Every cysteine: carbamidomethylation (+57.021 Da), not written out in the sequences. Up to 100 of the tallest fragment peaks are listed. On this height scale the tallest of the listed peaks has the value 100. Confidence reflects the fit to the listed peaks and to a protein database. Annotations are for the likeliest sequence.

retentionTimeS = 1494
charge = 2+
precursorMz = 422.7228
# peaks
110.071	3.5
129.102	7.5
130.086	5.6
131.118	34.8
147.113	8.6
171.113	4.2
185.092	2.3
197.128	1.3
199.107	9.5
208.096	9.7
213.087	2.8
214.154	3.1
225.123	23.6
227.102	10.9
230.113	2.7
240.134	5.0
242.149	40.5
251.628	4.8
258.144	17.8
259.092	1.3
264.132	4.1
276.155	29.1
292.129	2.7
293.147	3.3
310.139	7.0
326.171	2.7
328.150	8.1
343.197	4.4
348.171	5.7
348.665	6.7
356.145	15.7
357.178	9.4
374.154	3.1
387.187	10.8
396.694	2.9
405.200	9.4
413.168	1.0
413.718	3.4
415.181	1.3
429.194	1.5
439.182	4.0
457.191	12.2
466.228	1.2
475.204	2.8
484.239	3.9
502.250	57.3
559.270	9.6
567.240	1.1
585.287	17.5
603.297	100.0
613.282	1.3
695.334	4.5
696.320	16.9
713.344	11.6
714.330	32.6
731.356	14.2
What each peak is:
* 129.10 = y1-H2O
* 130.09 = y1-NH3
* 147.11 = y1
* 171.11 = internal TP-CO
* 199.11 = internal TP
* 214.15 = a2
* 225.12 = b2-NH3
* 227.10 = internal PE
* 230.11 = internal QT
* 242.15 = b2
* 251.63 = y4 2+
* 258.14 = y2-H2O
* 259.09 = internal EE
* 276.16 = y2
* 293.15 = y5-H2O 2+
* 310.14 = internal TPE-H2O
* 326.17 = b3-NH3
* 328.15 = internal TPE
* 343.20 = b3
* 356.15 = internal PEE
* 357.18 = y6-H2O 2+
* 387.19 = y3-H2O
* 405.20 = y3
* 413.72 = prec-H2O 2+
* 457.19 = internal TPEE
* 484.24 = y4-H2O
* 502.25 = y4
* 585.29 = y5-H2O
* 603.30 = y5
* 713.34 = y6-H2O
* 714.33 = y6-NH3
* 731.36 = y6
Peptide: LQTPEEK
Est. probability: 0.99
Not ruled out: n/a
Modified residues: none
Theoretical neutral mass: 843.4338 Da
Explained intensity: 79%
Bond coverage: 6 of 6
Taxon: Homo sapiens
Observed mass: 843.431 Da
Residues the ladder does not order: none

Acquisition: Sample source (organism): Homo sapiens. Digestion: trypsin. How were the ions fragmented? By HCD.